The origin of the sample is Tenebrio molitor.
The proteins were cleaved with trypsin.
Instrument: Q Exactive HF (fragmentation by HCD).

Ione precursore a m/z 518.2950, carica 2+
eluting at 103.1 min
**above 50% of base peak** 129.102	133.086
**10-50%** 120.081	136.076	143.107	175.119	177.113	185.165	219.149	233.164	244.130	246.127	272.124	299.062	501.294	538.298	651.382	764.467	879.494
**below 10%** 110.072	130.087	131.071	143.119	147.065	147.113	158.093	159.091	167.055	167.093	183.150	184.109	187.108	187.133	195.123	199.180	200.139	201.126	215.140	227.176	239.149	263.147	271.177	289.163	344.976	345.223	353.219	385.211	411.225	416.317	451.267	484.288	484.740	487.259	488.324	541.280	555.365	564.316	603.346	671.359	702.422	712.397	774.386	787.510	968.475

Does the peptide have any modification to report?
Yes, this peptide has carbamidomethylation on the N-terminus.

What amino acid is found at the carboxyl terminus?
Arginine, symbol R.

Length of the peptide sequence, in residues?
The peptide is 8 residues long.

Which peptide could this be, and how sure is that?
(cam)-VDLLSYIR
Confidence: high, 85%
Also possible: something unlisted (very low, 15%)

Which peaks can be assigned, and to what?
a1 129.102
imm(Y) 136.076
y1-NH3 158.093
y1 175.119
a2 244.130
y2-NH3 271.177
b2 272.124
b3 385.211
y3 451.267
y4 538.298
y5 651.382
y6 764.467
y7 879.494